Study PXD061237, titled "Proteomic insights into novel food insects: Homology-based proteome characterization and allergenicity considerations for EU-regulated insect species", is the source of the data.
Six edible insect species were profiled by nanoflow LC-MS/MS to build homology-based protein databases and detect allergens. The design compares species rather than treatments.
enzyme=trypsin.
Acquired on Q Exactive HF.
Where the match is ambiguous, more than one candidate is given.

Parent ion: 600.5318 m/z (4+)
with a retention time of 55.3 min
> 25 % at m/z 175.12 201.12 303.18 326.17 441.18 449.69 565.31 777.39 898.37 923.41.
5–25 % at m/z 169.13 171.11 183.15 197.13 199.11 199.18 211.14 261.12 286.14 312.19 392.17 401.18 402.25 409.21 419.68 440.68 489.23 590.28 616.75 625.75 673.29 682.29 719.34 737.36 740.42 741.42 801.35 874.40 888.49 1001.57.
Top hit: YPVETFADLLGDYNPDYVQR plus an aluminium ion in place of three protons (+23.958 Da), site not determined, probable
Source protein: Vitellogenin A (VgA, A0A1L5LBJ0) | Measured neutral mass: 2398.098 Da
Ions assigned:
- 169.13: PV-CO internal
- 171.11: LG internal
- 175.12: y1
- 197.13: PV internal
- 261.12: b2
- 303.18: y2
- 326.17: PVE internal
- 392.17: y6-H2O++
- 401.18: y6++
- 402.25: y3
- 449.69: y7-NH3++
- 489.23: b4
- 565.31: y4
- 590.28: b5
- 616.75: y10-H2O++
- 625.75: y10++
- 673.29: y11-H2O++
- 682.29: y11++
- 719.34: b6-H2O
- 737.36: b6
- 801.35: y6
- 898.37: y7-NH3
- 923.41: b8